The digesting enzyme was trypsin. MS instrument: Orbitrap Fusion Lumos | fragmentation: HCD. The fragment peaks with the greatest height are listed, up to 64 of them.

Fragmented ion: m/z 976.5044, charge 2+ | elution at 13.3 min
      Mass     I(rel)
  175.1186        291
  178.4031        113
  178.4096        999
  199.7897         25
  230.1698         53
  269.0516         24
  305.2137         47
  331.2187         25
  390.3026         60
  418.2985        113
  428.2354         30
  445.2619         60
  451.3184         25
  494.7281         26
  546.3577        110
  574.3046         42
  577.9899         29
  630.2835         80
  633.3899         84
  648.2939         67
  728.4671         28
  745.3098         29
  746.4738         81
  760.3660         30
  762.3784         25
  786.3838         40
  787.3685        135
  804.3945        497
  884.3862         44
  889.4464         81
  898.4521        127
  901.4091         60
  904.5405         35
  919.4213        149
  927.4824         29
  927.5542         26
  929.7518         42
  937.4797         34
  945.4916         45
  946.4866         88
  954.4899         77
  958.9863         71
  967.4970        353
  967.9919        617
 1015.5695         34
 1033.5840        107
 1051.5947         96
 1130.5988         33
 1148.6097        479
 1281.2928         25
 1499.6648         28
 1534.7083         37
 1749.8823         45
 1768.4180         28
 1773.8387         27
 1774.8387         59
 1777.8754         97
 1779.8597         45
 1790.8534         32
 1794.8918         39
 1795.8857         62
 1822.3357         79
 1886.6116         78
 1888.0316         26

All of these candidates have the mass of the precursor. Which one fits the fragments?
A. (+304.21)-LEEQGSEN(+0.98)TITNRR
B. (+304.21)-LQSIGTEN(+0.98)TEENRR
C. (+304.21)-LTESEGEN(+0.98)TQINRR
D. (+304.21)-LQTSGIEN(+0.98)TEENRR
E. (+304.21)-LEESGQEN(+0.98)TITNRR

Best fit: B

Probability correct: 0.99
Fragment ions: 175.1186 -> y1 | 305.2137 -> tag ion | 331.2187 -> y2 | 390.3026 -> a1 | 418.2985 -> b1 | 428.2354 -> y3-NH3 | 445.2619 -> y3 | 546.3577 -> b2 | 574.3046 -> y4 | 633.3899 -> b3 | 728.4671 -> b4-H2O | 746.4738 -> b4 | 786.3838 -> y6-H2O | 787.3685 -> y6-NH3 | 804.3945 -> y6 | 889.4464 -> b13²⁺ | 901.4091 -> y7-H2O | 904.5405 -> b6 | 919.4213 -> y7 | 967.4970 -> parent-H2O²⁺ | 967.9919 -> parent-NH3²⁺ | 1015.5695 -> b7-H2O | 1033.5840 -> b7 | 1130.5988 -> b8-H2O | 1148.6097 -> b8 | 1534.7083 -> y13 | 1749.8823 -> a13 | 1777.8754 -> b13